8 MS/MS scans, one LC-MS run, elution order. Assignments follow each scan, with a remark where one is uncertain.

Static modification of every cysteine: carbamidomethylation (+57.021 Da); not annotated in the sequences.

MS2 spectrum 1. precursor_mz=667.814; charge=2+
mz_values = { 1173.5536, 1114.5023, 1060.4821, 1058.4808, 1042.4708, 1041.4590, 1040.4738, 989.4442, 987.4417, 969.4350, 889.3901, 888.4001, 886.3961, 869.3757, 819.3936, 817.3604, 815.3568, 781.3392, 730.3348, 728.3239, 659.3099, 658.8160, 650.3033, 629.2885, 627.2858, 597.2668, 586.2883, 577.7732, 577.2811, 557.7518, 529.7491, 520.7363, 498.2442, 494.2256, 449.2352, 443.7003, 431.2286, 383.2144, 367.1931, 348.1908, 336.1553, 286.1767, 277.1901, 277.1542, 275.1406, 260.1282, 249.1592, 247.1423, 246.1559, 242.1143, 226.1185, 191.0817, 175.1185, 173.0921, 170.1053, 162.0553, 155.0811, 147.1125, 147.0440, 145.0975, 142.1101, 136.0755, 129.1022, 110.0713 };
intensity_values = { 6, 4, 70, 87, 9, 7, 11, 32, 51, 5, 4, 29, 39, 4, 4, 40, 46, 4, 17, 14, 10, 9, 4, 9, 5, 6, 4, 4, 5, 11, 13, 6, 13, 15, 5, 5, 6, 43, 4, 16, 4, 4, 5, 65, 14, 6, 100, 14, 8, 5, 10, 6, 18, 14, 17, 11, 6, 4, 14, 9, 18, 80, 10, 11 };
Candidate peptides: {"YLATAST[-18.0106]M[+15.9949]DHAR": "85%", "none of these": "15%"}
Fragment annotation: immonium H = 110.0713; immonium Y = 136.0755; internal AT-CO = 145.0975; internal AT = 173.0921; y1 = 175.1185; internal AST[-18.0106] = 242.1143; y2 = 246.1559; a2 = 249.1592; internal TAS = 260.1282; b2 = 277.1542; internal LAT = 286.1767; b3 = 348.1908; y3 = 383.2144; b4-H2O = 431.2286; y8(2+) = 443.7003; b4 = 449.2352; y9(2+) = 494.2256; y4 = 498.2442; y10-H2O(2+) = 520.7363; y10(2+) = 529.7491; y11-H2O(2+) = 577.2811; y11-NH3(2+) = 577.7732; y11(2+) = 586.2883; y5-H2O = 627.2858; p-H2O(2+) = 658.8160; p-NH3(2+) = 659.3099; y6 = 728.3239; y7 = 815.3568; b8-H2O = 819.3936; y8-NH3 = 869.3757; y8 = 886.3961; y9-H2O = 969.4350; y9 = 987.4417; y10-H2O = 1040.4738; y10-NH3 = 1041.4590; y10-NH3 iso1 = 1042.4708; y10 = 1058.4808

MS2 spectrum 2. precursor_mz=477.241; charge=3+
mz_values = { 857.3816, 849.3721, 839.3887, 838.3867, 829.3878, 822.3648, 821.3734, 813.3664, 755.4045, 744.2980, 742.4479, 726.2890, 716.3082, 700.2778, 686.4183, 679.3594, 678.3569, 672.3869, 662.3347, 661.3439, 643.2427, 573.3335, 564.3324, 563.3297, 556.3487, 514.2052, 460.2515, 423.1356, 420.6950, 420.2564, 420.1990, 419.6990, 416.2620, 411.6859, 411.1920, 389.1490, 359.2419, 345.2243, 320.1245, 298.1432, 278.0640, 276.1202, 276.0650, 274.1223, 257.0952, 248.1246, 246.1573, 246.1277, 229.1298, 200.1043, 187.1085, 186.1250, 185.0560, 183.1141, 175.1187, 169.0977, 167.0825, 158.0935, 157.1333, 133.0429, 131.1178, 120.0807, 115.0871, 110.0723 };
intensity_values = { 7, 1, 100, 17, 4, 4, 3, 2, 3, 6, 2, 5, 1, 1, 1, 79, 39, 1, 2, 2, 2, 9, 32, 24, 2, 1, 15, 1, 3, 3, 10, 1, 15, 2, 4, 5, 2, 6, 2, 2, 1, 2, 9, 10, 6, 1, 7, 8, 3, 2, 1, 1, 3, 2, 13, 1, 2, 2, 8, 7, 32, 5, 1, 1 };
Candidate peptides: {"[-18.0106]-EMDRETLIDVAR": "35%", "none of these": "65%"}
Fragment annotation: y1-NH3 = 158.0935; y1 = 175.1187; y2-NH3 = 229.1298; y2 = 246.1573; y3 = 345.2243; y4 = 460.2515; b4 = 514.2052; y5 = 573.3335; y6 = 686.4183; b6-H2O = 726.2890; b6 = 744.2980; a7 = 829.3878; b7 = 857.3816

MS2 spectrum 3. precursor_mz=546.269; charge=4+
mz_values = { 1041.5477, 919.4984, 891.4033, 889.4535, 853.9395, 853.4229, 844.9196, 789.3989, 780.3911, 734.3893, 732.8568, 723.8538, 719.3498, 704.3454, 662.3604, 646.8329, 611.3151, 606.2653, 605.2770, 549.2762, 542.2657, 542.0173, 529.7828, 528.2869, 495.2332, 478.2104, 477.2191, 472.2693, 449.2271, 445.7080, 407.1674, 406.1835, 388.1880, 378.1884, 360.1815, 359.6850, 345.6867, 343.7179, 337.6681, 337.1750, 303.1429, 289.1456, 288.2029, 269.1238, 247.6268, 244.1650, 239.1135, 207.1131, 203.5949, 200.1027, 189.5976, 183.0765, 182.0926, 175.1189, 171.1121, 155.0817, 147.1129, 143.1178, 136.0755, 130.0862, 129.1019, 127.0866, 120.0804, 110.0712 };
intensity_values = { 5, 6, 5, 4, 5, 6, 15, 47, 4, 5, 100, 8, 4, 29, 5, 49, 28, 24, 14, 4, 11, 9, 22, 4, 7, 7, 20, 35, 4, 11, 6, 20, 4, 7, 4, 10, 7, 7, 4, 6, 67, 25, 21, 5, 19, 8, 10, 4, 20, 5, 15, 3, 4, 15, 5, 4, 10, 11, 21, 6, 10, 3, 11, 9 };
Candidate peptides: {"QAS[-18.0106]HAQLGDAYDQEIRELR": "65%", "none of these": "35%"}
Fragment annotation: immonium H = 110.0712; immonium Y = 136.0755; internal LG-CO = 143.1178; internal LG = 171.1121; y1 = 175.1189; b2-H2O = 182.0926; b2-NH3 = 183.0765; b2 = 200.1027; b4(2+) = 203.5949; b5(2+) = 239.1135; b3 = 269.1238; y2 = 288.2029; b6(2+) = 303.1429; y5(2+) = 343.7179; b7(2+) = 359.6850; a4 = 378.1884; b4 = 406.1835; b9(2+) = 445.7080; a5 = 449.2271; y7(2+) = 472.2693; b5 = 477.2191; y8(2+) = 529.7828; p-NH3(4+) = 542.0173; p-NH3(4+) iso1 = 542.2657; b6 = 605.2770; y9(2+) = 611.3151; y10(2+) = 646.8329; y11(2+) = 704.3454; y12-H2O(2+) = 723.8538; y12(2+) = 732.8568; y13-H2O(2+) = 780.3911; y13(2+) = 789.3989; y14-NH3(2+) = 844.9196; y14(2+) = 853.4229

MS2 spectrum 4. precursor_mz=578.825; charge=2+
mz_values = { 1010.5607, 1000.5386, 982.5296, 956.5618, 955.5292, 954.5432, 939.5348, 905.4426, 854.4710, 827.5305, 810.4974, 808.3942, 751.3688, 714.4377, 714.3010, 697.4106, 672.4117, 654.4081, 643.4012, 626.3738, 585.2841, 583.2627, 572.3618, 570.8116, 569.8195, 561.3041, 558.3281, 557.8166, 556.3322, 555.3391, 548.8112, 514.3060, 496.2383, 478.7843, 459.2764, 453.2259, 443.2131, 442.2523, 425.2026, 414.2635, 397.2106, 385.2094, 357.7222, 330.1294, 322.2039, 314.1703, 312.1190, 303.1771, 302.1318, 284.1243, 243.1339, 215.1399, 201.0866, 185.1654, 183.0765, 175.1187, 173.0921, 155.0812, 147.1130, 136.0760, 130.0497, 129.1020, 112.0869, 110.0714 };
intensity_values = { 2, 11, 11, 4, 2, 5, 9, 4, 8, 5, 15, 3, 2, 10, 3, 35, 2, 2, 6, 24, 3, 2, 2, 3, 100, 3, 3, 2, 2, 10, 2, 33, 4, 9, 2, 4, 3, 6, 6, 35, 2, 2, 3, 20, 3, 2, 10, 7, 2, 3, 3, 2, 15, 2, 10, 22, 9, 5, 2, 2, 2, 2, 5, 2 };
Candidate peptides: {"EAELAALRQR": "99%"}
Fragment annotation: immonium R-NH3 = 112.0869; a2 = 173.0921; y1 = 175.1187; b2-H2O = 183.0765; b2 = 201.0866; internal EL-CO = 215.1399; internal EL = 243.1339; a3 = 302.1318; y2 = 303.1771; b3-H2O = 312.1190; internal AEL = 314.1703; y5(2+) = 322.2039; b3 = 330.1294; y6(2+) = 357.7222; internal AELA = 385.2094; y7(2+) = 414.2635; b4-H2O = 425.2026; y3-NH3 = 442.2523; b4 = 443.2131; y3 = 459.2764; y8(2+) = 478.7843; b5-H2O = 496.2383; y9(2+) = 514.3060; y4-NH3 = 555.3391; p-H2O(2+) = 569.8195; y4 = 572.3618; b6 = 585.2841; y5-NH3 = 626.3738; y5 = 643.4012; y6-NH3 = 697.4106; y6 = 714.4377; y7-NH3 = 810.4974; b8 = 854.4710; y8-NH3 = 939.5348; y8 = 956.5618; b9 = 982.5296

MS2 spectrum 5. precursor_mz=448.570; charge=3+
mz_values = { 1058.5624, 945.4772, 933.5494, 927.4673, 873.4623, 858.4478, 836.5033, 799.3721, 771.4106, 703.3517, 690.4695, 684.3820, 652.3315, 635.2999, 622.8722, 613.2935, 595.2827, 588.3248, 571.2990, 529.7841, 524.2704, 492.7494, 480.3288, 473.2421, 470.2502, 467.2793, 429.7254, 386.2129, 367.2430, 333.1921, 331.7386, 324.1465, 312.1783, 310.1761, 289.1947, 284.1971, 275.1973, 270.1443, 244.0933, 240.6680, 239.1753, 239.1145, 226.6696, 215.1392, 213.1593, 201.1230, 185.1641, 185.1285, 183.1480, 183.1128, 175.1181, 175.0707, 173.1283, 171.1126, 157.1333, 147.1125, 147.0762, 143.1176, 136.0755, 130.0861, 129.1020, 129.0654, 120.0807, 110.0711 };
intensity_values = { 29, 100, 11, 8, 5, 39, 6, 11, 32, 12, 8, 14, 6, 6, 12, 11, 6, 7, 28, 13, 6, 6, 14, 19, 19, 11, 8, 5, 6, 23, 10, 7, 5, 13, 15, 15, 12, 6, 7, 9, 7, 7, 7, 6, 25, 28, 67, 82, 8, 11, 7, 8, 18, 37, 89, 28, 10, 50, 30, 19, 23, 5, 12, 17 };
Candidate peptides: {"REISSSPT[-18.0106]SKNR": "55%", "REISSSPTS[-18.0106]KNR": "30%", "none of these": "15%"}
The doubt is over which residue is modified.
Fragment annotation (first sequence): y1 = 175.1181; y7(2+) = 386.2129; y8(2+) = 429.7254; y9(2+) = 473.2421; y10(2+) = 529.7841; y6 = 684.3820; y7 = 771.4106; y8 = 858.4478; b9 = 927.4673; y9 = 945.4772; y10 = 1058.5624

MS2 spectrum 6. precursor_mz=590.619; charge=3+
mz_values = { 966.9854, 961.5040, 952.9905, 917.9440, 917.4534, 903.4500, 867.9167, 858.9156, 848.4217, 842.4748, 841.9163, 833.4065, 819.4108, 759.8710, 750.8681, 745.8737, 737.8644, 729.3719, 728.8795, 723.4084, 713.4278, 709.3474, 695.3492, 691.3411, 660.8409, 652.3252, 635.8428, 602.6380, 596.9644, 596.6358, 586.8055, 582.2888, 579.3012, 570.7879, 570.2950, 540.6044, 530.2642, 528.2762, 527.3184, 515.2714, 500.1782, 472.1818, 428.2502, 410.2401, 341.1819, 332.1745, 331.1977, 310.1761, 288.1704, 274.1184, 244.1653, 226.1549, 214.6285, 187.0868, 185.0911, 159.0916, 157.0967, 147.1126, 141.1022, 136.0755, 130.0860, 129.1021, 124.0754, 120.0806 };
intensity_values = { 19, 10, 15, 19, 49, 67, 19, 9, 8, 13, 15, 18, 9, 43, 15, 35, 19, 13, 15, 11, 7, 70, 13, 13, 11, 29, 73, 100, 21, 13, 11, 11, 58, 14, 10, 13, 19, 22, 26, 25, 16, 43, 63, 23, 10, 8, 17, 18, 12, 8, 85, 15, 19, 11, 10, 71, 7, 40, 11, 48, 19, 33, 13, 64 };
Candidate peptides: {"[-18.0106]-ESDWLQYRDLATYK": "40%", "none of these": "60%"}
Fragment annotation: y1-H2O = 129.1021; y1-NH3 = 130.0860; immonium Y = 136.0755; y1 = 147.1126; immonium W = 159.0916; y2 = 310.1761; a4 = 472.1818; b4 = 500.1782; y8(2+) = 515.2714; y9-H2O(2+) = 570.2950; y9-NH3(2+) = 570.7879; y9(2+) = 579.3012; y10(2+) = 635.8428; y11(2+) = 728.8795

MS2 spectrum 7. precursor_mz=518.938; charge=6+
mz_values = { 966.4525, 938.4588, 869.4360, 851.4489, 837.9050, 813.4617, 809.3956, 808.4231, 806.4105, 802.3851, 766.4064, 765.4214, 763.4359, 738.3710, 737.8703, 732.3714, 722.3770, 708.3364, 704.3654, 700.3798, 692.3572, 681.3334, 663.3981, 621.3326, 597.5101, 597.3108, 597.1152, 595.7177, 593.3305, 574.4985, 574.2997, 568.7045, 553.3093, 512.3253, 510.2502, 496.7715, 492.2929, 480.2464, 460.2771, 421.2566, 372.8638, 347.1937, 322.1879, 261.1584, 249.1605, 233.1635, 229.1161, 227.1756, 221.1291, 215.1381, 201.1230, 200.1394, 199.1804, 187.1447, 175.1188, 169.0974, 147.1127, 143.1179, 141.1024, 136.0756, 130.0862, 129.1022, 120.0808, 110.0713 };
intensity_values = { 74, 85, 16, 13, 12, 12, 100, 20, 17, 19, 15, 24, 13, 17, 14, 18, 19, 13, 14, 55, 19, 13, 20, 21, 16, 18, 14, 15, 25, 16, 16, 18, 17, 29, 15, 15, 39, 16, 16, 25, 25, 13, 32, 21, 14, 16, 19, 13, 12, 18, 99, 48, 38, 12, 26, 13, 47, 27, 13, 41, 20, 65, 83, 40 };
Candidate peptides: {"RILEMGITGPEGHALSRPEELEAEAVFR at M+1": "90%"}
Fragment annotation: immonium H = 110.0713; immonium F = 120.0808; y1 = 175.1188; y2 = 322.1879; y3 = 421.2566; y4 = 492.2929; b4 = 512.3253; y5 = 621.3326; b6 = 700.3798; b7 = 813.4617

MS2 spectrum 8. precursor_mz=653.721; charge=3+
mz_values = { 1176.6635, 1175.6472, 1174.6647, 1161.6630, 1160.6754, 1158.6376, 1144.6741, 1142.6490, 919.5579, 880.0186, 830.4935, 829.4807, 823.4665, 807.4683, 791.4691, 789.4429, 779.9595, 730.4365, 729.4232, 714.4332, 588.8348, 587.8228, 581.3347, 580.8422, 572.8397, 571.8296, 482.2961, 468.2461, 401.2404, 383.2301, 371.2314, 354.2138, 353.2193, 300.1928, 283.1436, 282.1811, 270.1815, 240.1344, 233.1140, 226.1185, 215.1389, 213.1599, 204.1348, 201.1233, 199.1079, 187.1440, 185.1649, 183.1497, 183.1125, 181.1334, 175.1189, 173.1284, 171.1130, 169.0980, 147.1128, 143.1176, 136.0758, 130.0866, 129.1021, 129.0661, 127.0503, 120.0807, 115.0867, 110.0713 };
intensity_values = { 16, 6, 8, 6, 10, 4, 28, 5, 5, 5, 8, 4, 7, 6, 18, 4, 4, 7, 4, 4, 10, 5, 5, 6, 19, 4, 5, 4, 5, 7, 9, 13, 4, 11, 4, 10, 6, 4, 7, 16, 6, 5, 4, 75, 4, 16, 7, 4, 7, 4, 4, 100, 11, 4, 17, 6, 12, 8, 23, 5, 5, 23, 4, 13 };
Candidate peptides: {"SLVALLVETQM[+15.9949]KKLEIK": "30%", "ISIVGTGSVGVACAISILLK at M+1": "5%", "none of these": "65%"}
More than one peptide fits the precursor and some of the fragments.
Fragment annotation (first sequence): y1-H2O = 129.1021; y1-NH3 = 130.0866; y1 = 147.1128; a2 = 173.1284; b2-H2O = 183.1125; b2 = 201.1233; b3-H2O = 282.1811; b3 = 300.1928; b4-H2O = 353.2193; b4 = 371.2314; b13(2+) = 729.4232; y14(2+) = 830.4935; y15(2+) = 880.0186

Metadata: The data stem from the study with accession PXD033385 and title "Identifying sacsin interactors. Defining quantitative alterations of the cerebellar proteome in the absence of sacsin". The study's record names Homo sapiens and Mus musculus. The protein sample was treated with trypsin for digestion. Fragmentation: HCD.